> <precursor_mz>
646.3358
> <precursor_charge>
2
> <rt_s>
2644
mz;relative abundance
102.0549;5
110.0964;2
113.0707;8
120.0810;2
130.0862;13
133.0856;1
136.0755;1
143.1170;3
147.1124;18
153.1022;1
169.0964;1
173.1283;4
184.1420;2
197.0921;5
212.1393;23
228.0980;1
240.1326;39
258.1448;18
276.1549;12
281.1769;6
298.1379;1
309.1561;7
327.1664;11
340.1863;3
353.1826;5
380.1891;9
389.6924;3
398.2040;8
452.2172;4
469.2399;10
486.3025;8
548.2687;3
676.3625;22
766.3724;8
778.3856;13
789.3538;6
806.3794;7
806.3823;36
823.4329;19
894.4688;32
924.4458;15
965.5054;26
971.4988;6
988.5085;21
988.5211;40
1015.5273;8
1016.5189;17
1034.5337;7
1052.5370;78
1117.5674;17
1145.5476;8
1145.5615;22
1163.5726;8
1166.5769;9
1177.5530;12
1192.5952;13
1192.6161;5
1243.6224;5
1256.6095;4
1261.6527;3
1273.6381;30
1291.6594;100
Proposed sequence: [Delta:H(2)C(2)]-VNPVELSHNEK, unlikely, 25% or EKM[Oxidation]VNRELEK, unlikely, 5% or another sequence or form, likely, 70%
The fragments do not clearly separate these candidates.
Neutral mass: 1290.657 Da
Peak assignments under the best match:
| m/z | ion |
|---|---|
| 147.11 | y1 |
| 276.15 | y2 |
| 1052.54 | y9 |
| 1166.58 | y10 |
| 240.13 | b2 |
| 1016.52 | b9 |
| 1145.56 | b10 |
| 130.09 | y1-NH3 |
| 258.14 | y2-H2O |
| 469.24 | y8-H2O^2 |
| 1034.53 | y9-H2O |
| 548.27 | b5-NH3 |
| 212.14 | a2 |
| 988.52 | a9 |
| 1117.57 | a10 |
| 1291.66 | precursor |
| 102.05 | imm E |

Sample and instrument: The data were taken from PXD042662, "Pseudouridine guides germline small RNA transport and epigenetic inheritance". This one is from Arabidopsis thaliana. Sample details: extract: anti-GFP immunoprecipitation. Peptides were generated by digestion with trypsin. The instrument used was Orbitrap Exploris 480.